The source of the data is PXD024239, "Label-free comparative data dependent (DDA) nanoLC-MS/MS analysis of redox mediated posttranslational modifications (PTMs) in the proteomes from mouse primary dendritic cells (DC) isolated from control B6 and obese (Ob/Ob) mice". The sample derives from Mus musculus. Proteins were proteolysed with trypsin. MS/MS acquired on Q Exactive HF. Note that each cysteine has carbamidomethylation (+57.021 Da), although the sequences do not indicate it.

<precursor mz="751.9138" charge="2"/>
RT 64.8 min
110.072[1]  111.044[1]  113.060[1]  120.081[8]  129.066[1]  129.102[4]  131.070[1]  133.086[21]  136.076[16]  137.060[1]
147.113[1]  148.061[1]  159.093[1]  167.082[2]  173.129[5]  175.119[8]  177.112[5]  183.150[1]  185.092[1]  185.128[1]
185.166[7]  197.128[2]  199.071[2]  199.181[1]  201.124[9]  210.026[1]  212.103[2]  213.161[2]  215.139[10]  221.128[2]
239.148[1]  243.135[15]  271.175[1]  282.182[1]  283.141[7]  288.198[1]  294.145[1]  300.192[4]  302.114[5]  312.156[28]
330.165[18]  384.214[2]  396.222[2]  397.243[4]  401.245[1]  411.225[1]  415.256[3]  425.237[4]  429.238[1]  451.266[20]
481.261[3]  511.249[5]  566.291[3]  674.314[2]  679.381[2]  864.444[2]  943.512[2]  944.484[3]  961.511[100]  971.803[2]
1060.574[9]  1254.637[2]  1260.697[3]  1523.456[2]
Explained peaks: 175.119 y1 +R, 288.198 y2 +I, 451.266 y3 +Y, 566.291 y4 +D, 679.381 y5 +L, 864.444 y7 +NA, 961.511 y8 +P, 481.261 y8^2, 1060.574 y9 +V, 1260.697 y11 +SL, 243.135 b2 +LE, 330.165 b3 +S, 271.175 y2-NH3, 943.512 y8-H2O, 944.484 y8-NH3, 312.156 b3-H2O, 425.237 b4-H2O, 215.139 a2, 173.129 internal SL-CO, 185.128 internal AL, 185.166 internal LV-CO, 197.128 internal VP, 201.124 internal SL, 212.103 internal PN, 213.161 internal LV, 282.182 internal SLV-H2O, 283.141 internal PNA, 300.192 internal SLV, 396.222 internal PNAL, 397.243 internal SLVP, 429.238 internal ESLV, 511.249 internal PNALD, 674.314 internal PNALDY, 136.076 immonium Y
Top candidate: LESLVPNALDYIR (0.99)
PTMs: none
Elemental formula: C68H111N17O21
Error: -0.7 ppm
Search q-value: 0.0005
From protein: U4/U6 small nuclear ribonucleoprotein Prp31 (Prpf31, Q8CCF0)
Taxon: Mus musculus
Measured neutral mass: 1501.813 Da
Peptide ends: one end was not made by the enzyme
Residues the ladder does not order: L1-E2, N7-A8